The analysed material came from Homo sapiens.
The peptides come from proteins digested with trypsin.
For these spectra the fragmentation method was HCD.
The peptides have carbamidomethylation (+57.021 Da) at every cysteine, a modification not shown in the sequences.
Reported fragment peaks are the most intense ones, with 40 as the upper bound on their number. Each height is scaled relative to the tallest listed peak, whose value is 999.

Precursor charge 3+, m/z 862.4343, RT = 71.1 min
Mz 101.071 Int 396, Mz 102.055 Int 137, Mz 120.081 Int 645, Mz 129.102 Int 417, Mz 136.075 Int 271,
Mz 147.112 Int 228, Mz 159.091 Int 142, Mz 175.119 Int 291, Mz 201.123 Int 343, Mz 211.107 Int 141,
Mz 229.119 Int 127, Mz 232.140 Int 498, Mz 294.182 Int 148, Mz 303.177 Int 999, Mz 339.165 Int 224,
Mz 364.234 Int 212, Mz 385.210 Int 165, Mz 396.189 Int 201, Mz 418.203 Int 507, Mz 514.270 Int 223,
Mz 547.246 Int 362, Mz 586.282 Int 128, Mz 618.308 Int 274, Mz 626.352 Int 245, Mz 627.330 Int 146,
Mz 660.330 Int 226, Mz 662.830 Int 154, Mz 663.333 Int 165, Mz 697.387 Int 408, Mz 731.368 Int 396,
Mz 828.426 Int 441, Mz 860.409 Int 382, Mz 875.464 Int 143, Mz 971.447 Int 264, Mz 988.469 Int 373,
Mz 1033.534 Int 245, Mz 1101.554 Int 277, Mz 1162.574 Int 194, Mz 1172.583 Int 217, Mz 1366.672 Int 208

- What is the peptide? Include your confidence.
  PSSLLGAAMPASTSAAALQEALEN(+0.98)AGR, 99%

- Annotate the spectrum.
  303.177 (y_3+), 418.203 (y_4+), 232.140 (y_2+), 828.426 (b_9+), 697.387 (b_8+), 101.071 (immonium Q), 731.368 (y_7+), 860.409 (y_8+), 988.469 (y_9+), 547.246 (y_5+), 201.123 (internal SL), 175.119 (y_1+), 1101.554 (y_10+), 971.447 (y_9-NH3+), 626.352 (b_7+), 660.330 (y_6+), 1172.583 (y_11+), 385.210 (b_4+), 102.055 (immonium E)

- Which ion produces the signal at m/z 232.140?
  The identity of the m/z 232.140 peak is y_2+: the last 2 residues (GR), charge 1+.